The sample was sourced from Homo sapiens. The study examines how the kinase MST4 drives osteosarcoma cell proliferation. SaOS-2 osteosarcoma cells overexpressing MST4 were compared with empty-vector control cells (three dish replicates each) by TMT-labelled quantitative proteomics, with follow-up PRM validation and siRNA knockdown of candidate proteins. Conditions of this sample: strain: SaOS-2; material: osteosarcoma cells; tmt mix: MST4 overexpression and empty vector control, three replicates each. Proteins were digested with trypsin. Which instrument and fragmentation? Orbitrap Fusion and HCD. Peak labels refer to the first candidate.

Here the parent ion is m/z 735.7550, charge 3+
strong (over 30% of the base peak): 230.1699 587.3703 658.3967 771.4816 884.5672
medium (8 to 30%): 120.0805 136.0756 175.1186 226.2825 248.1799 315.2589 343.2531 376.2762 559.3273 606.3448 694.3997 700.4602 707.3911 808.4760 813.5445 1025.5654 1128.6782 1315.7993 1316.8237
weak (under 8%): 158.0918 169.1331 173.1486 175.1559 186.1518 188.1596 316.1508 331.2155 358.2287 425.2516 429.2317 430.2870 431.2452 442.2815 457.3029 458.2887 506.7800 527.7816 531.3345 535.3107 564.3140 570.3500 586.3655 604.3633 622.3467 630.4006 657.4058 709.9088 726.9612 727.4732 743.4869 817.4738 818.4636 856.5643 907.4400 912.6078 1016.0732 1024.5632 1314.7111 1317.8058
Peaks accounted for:
mz,ion
175.12,y1 +R
442.28,y4 +PGL
694.40,y10^2
358.23,b2 +(+229.16)-GA
457.30,b3 +V
604.36,b4 +F
818.46,b6 +VD
709.91,b9^2 +K(+229.16)EN
1016.07,b15^2
158.09,y1-NH3
425.25,y4-NH3
586.37,b4-H2O
120.08,immonium F
230.17,intact tag
Likeliest peptide: (+229.16)-GAVFVDK(+229.16)ENLTMPGLR
Est. probability: 0.90
Modifications: a TMT 6/10/11-plex tag on the N-terminus and a TMT 6/10/11-plex tag on K7
Calculated monoisotopic mass: 2204.2393 Da
Precursor mass error: +1.8 ppm
Explained intensity: 21%
Observed mass: 2204.243 Da